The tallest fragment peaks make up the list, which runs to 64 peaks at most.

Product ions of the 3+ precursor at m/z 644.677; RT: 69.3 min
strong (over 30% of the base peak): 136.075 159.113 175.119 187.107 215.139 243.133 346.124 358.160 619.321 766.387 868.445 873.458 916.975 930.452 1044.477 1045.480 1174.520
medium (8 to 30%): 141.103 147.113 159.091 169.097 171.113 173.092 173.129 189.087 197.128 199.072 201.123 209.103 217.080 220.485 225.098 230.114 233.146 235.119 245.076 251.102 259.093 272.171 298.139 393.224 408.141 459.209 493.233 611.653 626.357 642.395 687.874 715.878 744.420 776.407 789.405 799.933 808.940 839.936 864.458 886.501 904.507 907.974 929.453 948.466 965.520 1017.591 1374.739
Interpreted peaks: 233.146 y2 +TL, 776.407 y7, 904.507 y8 +K, 1017.591 y9 +I, 1374.739 y12 +EDI, 687.874 y12++, 744.420 y13++ +I, 808.940 y14++ +E, 873.458 y15++ +E, 916.975 y16++ +S, 611.653 y16+++, 187.107 b2 +VS, 215.139 y2-H2O, 886.501 y8-H2O, 799.933 y14-H2O++, 864.458 y15-H2O++, 907.974 y16-H2O++, 169.097 b2-H2O, 298.139 b3-H2O, 159.113 a2, 346.124 internal-SEE, 459.209 internal-SEEI
Top hit: VSEEIEDIIKKGETQTL
Estimated probability: 99%
PTMs: none
Theoretical neutral mass: 1931.0099 Da
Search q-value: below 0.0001
Taxon: Homo sapiens
Neutral mass: 1931.009 Da
Order taken from the database: E6-I8, K11-Q15, T16-L17
Looks chimeric with: IEDYFPEFAR, 2+, precursor 643.81. Ions: 175.119 y1, 243.133 b2, 358.160 b3, 393.224 y3, 619.321 y5, 766.387 y6, 929.453 y7, 1044.477 y8

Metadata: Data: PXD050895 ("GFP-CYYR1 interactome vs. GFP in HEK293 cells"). Sample from Homo sapiens. Proteolytic enzyme: trypsin. Spectra from Q Exactive HF-X, fragmentation method HCD.